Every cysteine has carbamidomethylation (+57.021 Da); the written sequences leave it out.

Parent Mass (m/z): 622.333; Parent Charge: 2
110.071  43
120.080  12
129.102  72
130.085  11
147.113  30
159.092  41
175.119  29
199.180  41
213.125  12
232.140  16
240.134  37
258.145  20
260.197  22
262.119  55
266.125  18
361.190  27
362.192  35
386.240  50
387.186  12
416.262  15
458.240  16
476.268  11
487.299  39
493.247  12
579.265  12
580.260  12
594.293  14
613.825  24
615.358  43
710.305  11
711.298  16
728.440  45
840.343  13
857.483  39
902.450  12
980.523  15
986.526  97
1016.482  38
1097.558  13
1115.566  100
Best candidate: KEEELQAALGR
Probability: 99%
PTMs: none
Calculated monoisotopic mass: 1242.6568 Da
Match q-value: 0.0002
Organism: Bos taurus
Order not fixed by the main ion series: A8-L9
Matched peaks:
110.071  43 ?
120.080  12 ?
129.102  72 ?
130.085  11 ?
147.113  30 ?
159.092  41 ?
175.119  29 y1
199.180  41 ?
213.125  12 ?
232.140  16 y2
240.134  37 b2-H2O
258.145  20 b2
260.197  22 ?
262.119  55 ?
266.125  18 ?
361.190  27 ?
362.192  35 ?
386.240  50 ?
387.186  12 b3
416.262  15 y4
458.240  16 ?
476.268  11 ?
487.299  39 y5
493.247  12 ?
579.265  12 ?
580.260  12 ?
594.293  14 ?
613.825  24 p-NH3^2+
615.358  43 y6
710.305  11 ?
711.298  16 ?
728.440  45 y7
840.343  13 ?
857.483  39 y8
902.450  12 ?
980.523  15 ?
986.526  97 y9
1016.482  38 ?
1097.558  13 y10-H2O
1115.566  100 y10

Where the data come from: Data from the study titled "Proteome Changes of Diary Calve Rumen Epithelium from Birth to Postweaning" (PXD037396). Sampled organism(s): Bos taurus. Conditions of this sample: strain: Holstein; material: rumen epithelium. The proteins had been digested by trypsin. Measured on Q Exactive HF (HCD).